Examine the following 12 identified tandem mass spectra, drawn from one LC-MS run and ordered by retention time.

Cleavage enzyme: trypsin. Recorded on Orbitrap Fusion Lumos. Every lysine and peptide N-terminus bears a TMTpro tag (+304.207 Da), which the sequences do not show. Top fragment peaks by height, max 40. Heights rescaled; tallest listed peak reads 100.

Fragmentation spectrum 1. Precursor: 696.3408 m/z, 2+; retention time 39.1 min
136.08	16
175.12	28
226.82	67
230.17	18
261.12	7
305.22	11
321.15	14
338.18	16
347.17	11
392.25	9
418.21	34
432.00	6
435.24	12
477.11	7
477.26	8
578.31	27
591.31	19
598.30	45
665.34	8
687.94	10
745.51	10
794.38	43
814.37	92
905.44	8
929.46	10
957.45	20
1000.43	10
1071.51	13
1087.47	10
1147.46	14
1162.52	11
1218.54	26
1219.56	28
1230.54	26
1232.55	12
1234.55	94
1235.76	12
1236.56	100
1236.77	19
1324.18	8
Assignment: SADSEYPYR
Estimated probability: 0.99
Molecular formula: C55[13C]7H91N13[15N]2O21
Peak labels:
136.08	16	imm. Y
175.12	28	y(1)
226.82	67	none
230.17	18	none
261.12	7	none
305.22	11	intact tag
321.15	14	y(2)-NH3
338.18	16	y(2)
347.17	11	none
392.25	9	b(1)
418.21	34	y(3)-NH3
432.00	6	none
435.24	12	y(3)
477.11	7	none
477.26	8	none
578.31	27	b(3)
591.31	19	none
598.30	45	y(4)
665.34	8	b(4)
687.94	10	none
745.51	10	none
794.38	43	b(5)
814.37	92	y(6)
905.44	8	none
929.46	10	a(6)
957.45	20	b(6)
1000.43	10	y(8)
1071.51	13	none
1087.47	10	none
1147.46	14	none
1162.52	11	none
1218.54	26	none
1219.56	28	none
1230.54	26	none
1232.55	12	none
1234.55	94	none
1235.76	12	none
1236.56	100	none
1236.77	19	none
1324.18	8	none

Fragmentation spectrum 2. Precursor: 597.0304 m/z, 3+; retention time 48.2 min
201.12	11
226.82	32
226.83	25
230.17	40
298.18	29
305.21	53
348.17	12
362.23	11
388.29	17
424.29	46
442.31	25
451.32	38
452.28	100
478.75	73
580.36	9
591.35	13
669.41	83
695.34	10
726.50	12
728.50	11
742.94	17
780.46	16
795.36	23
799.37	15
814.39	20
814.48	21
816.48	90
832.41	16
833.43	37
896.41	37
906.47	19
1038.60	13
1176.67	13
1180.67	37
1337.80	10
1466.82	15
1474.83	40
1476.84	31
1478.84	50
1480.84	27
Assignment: FPQNDKK
Estimated probability: 0.90
Molecular formula: C63[13C]21H136N14[15N]6O21
Peak labels:
201.12	11	none
226.82	32	none
226.83	25	none
230.17	40	none
298.18	29	none
305.21	53	intact tag
348.17	12	none
362.23	11	none
388.29	17	none
424.29	46	a(1)
442.31	25	y(2)²⁺
451.32	38	y(1)
452.28	100	b(1)
478.75	73	none
580.36	9	none
591.35	13	none
669.41	83	y(6)²⁺
695.34	10	none
726.50	12	none
728.50	11	none
742.94	17	none
780.46	16	none
795.36	23	none
799.37	15	none
814.39	20	none
814.48	21	none
816.48	90	none
832.41	16	none
833.43	37	none
896.41	37	none
906.47	19	b(5)
1038.60	13	none
1176.67	13	none
1180.67	37	none
1337.80	10	y(6)
1466.82	15	none
1474.83	40	none
1476.84	31	none
1478.84	50	none
1480.84	27	none

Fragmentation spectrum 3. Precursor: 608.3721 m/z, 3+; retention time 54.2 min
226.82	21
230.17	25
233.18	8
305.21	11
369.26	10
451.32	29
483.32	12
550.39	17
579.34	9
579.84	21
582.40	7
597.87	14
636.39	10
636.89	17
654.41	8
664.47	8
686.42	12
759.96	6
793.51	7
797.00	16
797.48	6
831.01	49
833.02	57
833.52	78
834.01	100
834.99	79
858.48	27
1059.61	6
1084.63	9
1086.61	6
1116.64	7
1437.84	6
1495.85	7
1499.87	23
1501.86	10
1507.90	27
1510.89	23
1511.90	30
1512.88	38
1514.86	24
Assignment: KLDTQLVNAGR
Estimated probability: 0.90
Molecular formula: C67[13C]14H141N19[15N]4O23
Peak labels:
226.82	21	none
230.17	25	none
233.18	8	none
305.21	11	intact tag
369.26	10	b(1)²⁺
451.32	29	none
483.32	12	b(3)²⁺
550.39	17	none
579.34	9	none
579.84	21	none
582.40	7	none
597.87	14	b(5)²⁺
636.39	10	none
636.89	17	none
654.41	8	b(6)²⁺
664.47	8	none
686.42	12	none
759.96	6	none
793.51	7	none
797.00	16	none
797.48	6	none
831.01	49	none
833.02	57	none
833.52	78	none
834.01	100	none
834.99	79	none
858.48	27	y(8)
1059.61	6	none
1084.63	9	none
1086.61	6	none
1116.64	7	none
1437.84	6	none
1495.85	7	none
1499.87	23	none
1501.86	10	none
1507.90	27	none
1510.89	23	none
1511.90	30	none
1512.88	38	none
1514.86	24	none

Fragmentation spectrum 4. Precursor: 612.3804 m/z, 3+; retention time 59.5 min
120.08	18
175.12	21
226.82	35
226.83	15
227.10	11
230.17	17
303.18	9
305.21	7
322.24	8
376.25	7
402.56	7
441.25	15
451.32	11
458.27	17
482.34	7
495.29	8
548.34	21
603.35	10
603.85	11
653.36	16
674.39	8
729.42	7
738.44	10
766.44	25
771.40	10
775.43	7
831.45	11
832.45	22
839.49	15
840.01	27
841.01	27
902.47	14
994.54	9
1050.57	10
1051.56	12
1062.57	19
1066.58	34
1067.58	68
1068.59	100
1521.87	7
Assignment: KILTPELEQR
Estimated probability: 0.90
Molecular formula: C70[13C]14H145N17[15N]4O23
Peak labels:
120.08	18	none
175.12	21	y(1)
226.82	35	none
226.83	15	none
227.10	11	none
230.17	17	none
303.18	9	y(2)
305.21	7	intact tag
322.24	8	none
376.25	7	none
402.56	7	none
441.25	15	none
451.32	11	none
458.27	17	none
482.34	7	b(3)²⁺
495.29	8	none
548.34	21	none
603.35	10	none
603.85	11	none
653.36	16	none
674.39	8	none
729.42	7	none
738.44	10	none
766.44	25	none
771.40	10	y(6)
775.43	7	none
831.45	11	none
832.45	22	none
839.49	15	none
840.01	27	none
841.01	27	none
902.47	14	none
994.54	9	none
1050.57	10	none
1051.56	12	none
1062.57	19	none
1066.58	34	none
1067.58	68	none
1068.59	100	none
1521.87	7	none

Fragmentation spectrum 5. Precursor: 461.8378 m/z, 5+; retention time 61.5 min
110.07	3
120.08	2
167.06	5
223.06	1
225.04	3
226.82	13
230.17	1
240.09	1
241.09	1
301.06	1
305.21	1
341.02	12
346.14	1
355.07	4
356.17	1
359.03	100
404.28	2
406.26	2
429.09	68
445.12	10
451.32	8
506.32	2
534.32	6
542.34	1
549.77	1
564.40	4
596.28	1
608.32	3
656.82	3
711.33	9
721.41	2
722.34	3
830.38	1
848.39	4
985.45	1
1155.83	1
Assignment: TGAAGSLMDVLHHPGMNHR
Estimated probability: 0.90
Molecular formula: C91[13C]7H158N30[15N]2O28S2
Peak labels:
110.07	3	imm. H
120.08	2	none
167.06	5	none
223.06	1	none
225.04	3	none
226.82	13	none
230.17	1	none
240.09	1	none
241.09	1	none
301.06	1	none
305.21	1	intact tag
341.02	12	none
346.14	1	none
355.07	4	none
356.17	1	y(6)²⁺
359.03	100	none
404.28	2	none
406.26	2	b(1)
429.09	68	none
445.12	10	none
451.32	8	none
506.32	2	a(3)
534.32	6	b(3)
542.34	1	none
549.77	1	y(9)²⁺
564.40	4	none
596.28	1	none
608.32	3	none
656.82	3	y(11)²⁺
711.33	9	y(6)
721.41	2	none
722.34	3	y(12)²⁺
830.38	1	none
848.39	4	y(7)
985.45	1	y(8)
1155.83	1	none

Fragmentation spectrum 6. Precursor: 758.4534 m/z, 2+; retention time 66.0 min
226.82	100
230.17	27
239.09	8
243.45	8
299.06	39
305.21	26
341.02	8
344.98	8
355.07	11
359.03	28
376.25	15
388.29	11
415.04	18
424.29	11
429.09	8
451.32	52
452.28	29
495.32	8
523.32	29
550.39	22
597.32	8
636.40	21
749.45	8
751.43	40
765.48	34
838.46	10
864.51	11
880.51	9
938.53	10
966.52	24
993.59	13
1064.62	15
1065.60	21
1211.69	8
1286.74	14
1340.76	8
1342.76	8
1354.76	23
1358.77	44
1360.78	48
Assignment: FALDSQVK
Estimated probability: 0.99
Molecular formula: C57[13C]14H116N12[15N]4O19
Peak labels:
226.82	100	none
230.17	27	none
239.09	8	none
243.45	8	none
299.06	39	none
305.21	26	intact tag
341.02	8	none
344.98	8	none
355.07	11	none
359.03	28	none
376.25	15	none
388.29	11	none
415.04	18	none
424.29	11	a(1)
429.09	8	none
451.32	52	y(1)
452.28	29	b(1)
495.32	8	a(2)
523.32	29	b(2)
550.39	22	y(2)
597.32	8	none
636.40	21	b(3)
749.45	8	precursor-H2O²⁺
751.43	40	b(4)
765.48	34	y(4)
838.46	10	b(5)
864.51	11	none
880.51	9	y(5)
938.53	10	a(6)
966.52	24	b(6)
993.59	13	y(6)
1064.62	15	y(7)
1065.60	21	b(7)
1211.69	8	none
1286.74	14	none
1340.76	8	none
1342.76	8	none
1354.76	23	none
1358.77	44	none
1360.78	48	none

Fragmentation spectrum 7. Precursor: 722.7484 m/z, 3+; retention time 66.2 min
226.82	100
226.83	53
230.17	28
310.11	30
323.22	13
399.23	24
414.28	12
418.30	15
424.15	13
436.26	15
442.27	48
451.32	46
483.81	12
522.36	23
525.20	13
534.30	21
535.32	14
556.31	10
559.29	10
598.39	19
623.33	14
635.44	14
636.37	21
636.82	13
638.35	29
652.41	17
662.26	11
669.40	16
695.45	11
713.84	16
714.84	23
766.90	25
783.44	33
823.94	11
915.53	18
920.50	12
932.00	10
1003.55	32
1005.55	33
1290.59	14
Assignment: HNIQVNGIAPGYFK
Estimated probability: 0.99
Molecular formula: C88[13C]14H158N22[15N]4O25
Peak labels:
226.82	100	none
226.83	53	none
230.17	28	none
310.11	30	none
323.22	13	none
399.23	24	b(4)²⁺
414.28	12	a(1)
418.30	15	none
424.15	13	none
436.26	15	none
442.27	48	b(1)
451.32	46	y(1)
483.81	12	none
522.36	23	none
525.20	13	none
534.30	21	b(7)²⁺
535.32	14	none
556.31	10	b(2)
559.29	10	none
598.39	19	y(2)
623.33	14	none
635.44	14	none
636.37	21	none
636.82	13	none
638.35	29	none
652.41	17	none
662.26	11	none
669.40	16	b(3)
695.45	11	none
713.84	16	none
714.84	23	none
766.90	25	none
783.44	33	none
823.94	11	none
915.53	18	y(5)
920.50	12	none
932.00	10	none
1003.55	32	none
1005.55	33	none
1290.59	14	none

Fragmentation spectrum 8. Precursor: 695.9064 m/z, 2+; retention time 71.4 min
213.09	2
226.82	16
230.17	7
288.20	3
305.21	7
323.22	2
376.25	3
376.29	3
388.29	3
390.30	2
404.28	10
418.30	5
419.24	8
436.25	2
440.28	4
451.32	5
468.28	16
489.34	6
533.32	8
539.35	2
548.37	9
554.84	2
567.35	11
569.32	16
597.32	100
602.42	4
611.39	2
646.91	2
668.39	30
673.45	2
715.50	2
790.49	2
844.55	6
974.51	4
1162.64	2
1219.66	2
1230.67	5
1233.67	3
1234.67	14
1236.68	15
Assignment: IALASPDMIR
Estimated probability: 0.90
Molecular formula: C55[13C]7H108N14[15N]2O17S
Peak labels:
213.09	2	none
226.82	16	none
230.17	7	none
288.20	3	y(2)
305.21	7	intact tag
323.22	2	none
376.25	3	none
376.29	3	none
388.29	3	none
390.30	2	a(1)
404.28	10	none
418.30	5	b(1)
419.24	8	y(3)
436.25	2	none
440.28	4	none
451.32	5	none
468.28	16	none
489.34	6	b(2)
533.32	8	none
539.35	2	none
548.37	9	none
554.84	2	none
567.35	11	none
569.32	16	none
597.32	100	none
602.42	4	b(3)
611.39	2	none
646.91	2	none
668.39	30	none
673.45	2	b(4)
715.50	2	none
790.49	2	none
844.55	6	none
974.51	4	none
1162.64	2	none
1219.66	2	none
1230.67	5	none
1233.67	3	none
1234.67	14	none
1236.68	15	none

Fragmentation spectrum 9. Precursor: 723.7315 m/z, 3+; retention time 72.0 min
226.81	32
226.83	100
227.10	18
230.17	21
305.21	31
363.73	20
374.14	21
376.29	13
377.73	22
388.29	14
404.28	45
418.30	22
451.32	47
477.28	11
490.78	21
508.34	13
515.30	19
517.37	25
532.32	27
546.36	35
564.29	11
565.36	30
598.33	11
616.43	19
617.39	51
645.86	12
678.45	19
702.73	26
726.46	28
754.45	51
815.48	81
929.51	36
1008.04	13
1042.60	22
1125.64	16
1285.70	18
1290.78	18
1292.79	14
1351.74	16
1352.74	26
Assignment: LQAHPEM(ox)LNPSVPLFR
Estimated probability: 0.99
Molecular formula: C92[13C]7H158N24[15N]2O26S
Peak labels:
226.81	32	none
226.83	100	none
227.10	18	none
230.17	21	none
305.21	31	intact tag
363.73	20	none
374.14	21	internal-PEM(ox)
376.29	13	none
377.73	22	b(4)²⁺
388.29	14	none
404.28	45	none
418.30	22	b(1)
451.32	47	none
477.28	11	none
490.78	21	b(6)²⁺
508.34	13	none
515.30	19	y(4)-NH3
517.37	25	none
532.32	27	y(4)
546.36	35	b(2)
564.29	11	b(7)²⁺
565.36	30	none
598.33	11	none
616.43	19	none
617.39	51	b(3)
645.86	12	none
678.45	19	none
702.73	26	none
726.46	28	a(4)
754.45	51	b(4)
815.48	81	y(7)
929.51	36	y(8)
1008.04	13	none
1042.60	22	y(9)
1125.64	16	y(10)-CH4SO
1285.70	18	none
1290.78	18	none
1292.79	14	none
1351.74	16	y(12)-CH4SO
1352.74	26	y(12)-CH4SO+i

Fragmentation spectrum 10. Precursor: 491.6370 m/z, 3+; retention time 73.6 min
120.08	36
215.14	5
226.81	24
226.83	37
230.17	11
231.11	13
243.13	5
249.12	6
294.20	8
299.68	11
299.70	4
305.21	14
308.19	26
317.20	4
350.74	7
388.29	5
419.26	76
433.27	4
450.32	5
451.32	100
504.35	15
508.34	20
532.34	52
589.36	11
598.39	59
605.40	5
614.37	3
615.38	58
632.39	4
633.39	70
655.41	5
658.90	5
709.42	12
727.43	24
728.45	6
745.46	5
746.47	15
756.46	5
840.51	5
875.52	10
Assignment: NLTIEFK
Estimated probability: 0.99
Molecular formula: C56[13C]14H115N11[15N]4O18
Peak labels:
120.08	36	imm. F
215.14	5	internal-LT
226.81	24	none
226.83	37	none
230.17	11	none
231.11	13	none
243.13	5	internal-IE
249.12	6	none
294.20	8	none
299.68	11	none
299.70	4	y(2)²⁺
305.21	14	intact tag
308.19	26	none
317.20	4	none
350.74	7	none
388.29	5	none
419.26	76	b(1)
433.27	4	none
450.32	5	none
451.32	100	y(1)
504.35	15	a(2)
508.34	20	none
532.34	52	b(2)
589.36	11	none
598.39	59	y(2)
605.40	5	a(3)
614.37	3	none
615.38	58	b(3)-H2O
632.39	4	none
633.39	70	b(3)
655.41	5	none
658.90	5	none
709.42	12	y(3)-H2O
727.43	24	y(3)
728.45	6	none
745.46	5	none
746.47	15	b(4)
756.46	5	none
840.51	5	y(4)
875.52	10	b(5)

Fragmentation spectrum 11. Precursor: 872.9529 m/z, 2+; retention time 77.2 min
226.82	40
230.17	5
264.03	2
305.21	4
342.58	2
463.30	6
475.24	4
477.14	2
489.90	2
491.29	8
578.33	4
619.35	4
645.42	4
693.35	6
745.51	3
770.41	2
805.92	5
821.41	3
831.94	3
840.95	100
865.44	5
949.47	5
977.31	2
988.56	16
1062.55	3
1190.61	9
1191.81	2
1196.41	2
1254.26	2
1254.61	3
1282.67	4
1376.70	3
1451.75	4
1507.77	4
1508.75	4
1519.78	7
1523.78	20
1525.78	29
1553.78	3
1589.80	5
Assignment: WSDQQLTFLM(ox)R
Estimated probability: 0.90
Molecular formula: C72[13C]7H122N18[15N]2O22S
Peak labels:
226.82	40	none
230.17	5	none
264.03	2	none
305.21	4	intact tag
342.58	2	none
463.30	6	a(1)
475.24	4	none
477.14	2	none
489.90	2	none
491.29	8	b(1)
578.33	4	b(2)
619.35	4	y(5)-CH4SO
645.42	4	none
693.35	6	b(3)
745.51	3	none
770.41	2	none
805.92	5	none
821.41	3	b(4)
831.94	3	none
840.95	100	precursor-CH4SO²⁺
865.44	5	none
949.47	5	b(5)
977.31	2	none
988.56	16	y(8)-CH4SO
1062.55	3	b(6)
1190.61	9	y(10)-CH4SO
1191.81	2	none
1196.41	2	none
1254.26	2	none
1254.61	3	y(10)
1282.67	4	none
1376.70	3	none
1451.75	4	none
1507.77	4	none
1508.75	4	none
1519.78	7	none
1523.78	20	none
1525.78	29	none
1553.78	3	none
1589.80	5	none

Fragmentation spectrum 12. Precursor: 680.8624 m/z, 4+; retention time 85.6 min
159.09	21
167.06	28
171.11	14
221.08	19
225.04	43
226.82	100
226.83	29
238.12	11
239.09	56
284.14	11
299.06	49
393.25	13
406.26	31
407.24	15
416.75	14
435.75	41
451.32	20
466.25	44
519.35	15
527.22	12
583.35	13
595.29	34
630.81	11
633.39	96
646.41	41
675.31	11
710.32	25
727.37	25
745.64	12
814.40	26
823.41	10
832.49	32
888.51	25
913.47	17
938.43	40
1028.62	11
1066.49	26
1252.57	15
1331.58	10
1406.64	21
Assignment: TINPTGIISIGPWQDLDEPHGR
Estimated probability: 0.99
Molecular formula: C115[13C]7H191N31[15N]2O37
Peak labels:
159.09	21	imm. W
167.06	28	none
171.11	14	none
221.08	19	none
225.04	43	none
226.82	100	none
226.83	29	none
238.12	11	none
239.09	56	none
284.14	11	none
299.06	49	none
393.25	13	none
406.26	31	b(1)
407.24	15	none
416.75	14	none
435.75	41	none
451.32	20	none
466.25	44	y(4)
519.35	15	b(2)
527.22	12	internal-PWQD
583.35	13	none
595.29	34	y(5)
630.81	11	none
633.39	96	b(3)
646.41	41	none
675.31	11	y(11)²⁺
710.32	25	y(6)
727.37	25	none
745.64	12	none
814.40	26	none
823.41	10	y(7)
832.49	32	none
888.51	25	b(6)
913.47	17	none
938.43	40	y(8)
1028.62	11	none
1066.49	26	y(9)
1252.57	15	y(10)
1331.58	10	none
1406.64	21	y(12)
Likely co-fragmented peptide: VLEWPVVVSPEGTAPR (3+, m/z 680.72): b(3) 646.41, y(7) 727.37, y(8) 814.40, b(4) 832.49, y(9) 913.47, b(6) 1028.62